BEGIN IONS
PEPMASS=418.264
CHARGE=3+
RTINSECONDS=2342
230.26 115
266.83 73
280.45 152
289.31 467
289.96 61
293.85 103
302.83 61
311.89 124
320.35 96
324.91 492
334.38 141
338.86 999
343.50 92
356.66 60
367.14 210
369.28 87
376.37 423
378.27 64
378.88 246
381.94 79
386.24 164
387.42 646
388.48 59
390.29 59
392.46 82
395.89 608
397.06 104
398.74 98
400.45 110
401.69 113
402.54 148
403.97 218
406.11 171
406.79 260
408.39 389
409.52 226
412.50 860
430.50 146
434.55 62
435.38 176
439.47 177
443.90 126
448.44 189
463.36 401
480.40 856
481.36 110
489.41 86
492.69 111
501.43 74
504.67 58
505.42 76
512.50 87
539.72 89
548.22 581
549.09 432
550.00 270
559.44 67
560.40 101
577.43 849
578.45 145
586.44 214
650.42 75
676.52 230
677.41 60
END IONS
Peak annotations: y1 +K(+229.16) = 376.37 | y2 +S = 463.36 | y5++ +PVN = 387.42 | y6++ +L = 443.90 | b2 +(+229.16)-HL = 480.40 | b5++ +PVN = 395.89 | b6++ +S = 439.47 | y5-H2O++ = 378.27 | b3++ or y3++ = 289.31 | y4++ or b4++ = 338.86 | y3 or b3 = 577.43 | y4 or b4 = 676.52 | p-H2O+++ = 412.50 | b2 13C = 481.36
Top hit: (+229.16)-HLPVNSK(+229.16) (99%)
Chemical formula: C51[13C]8H99N13[15N]2O14
Calculated mass: 1251.7705 Da
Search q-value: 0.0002
From protein: CCAAT/enhancer-binding protein zeta (CEBPZ, Q03701)
Protein positions: 791-797
Measured neutral mass: 1251.770 Da
Residues the ladder does not order: P3-N5

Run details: The sample was obtained from Homo sapiens. For digestion, trypsin was used. Spectra were recorded on Orbitrap Fusion Lumos using CID fragmentation. Fragment tolerance: 0.5 m/z.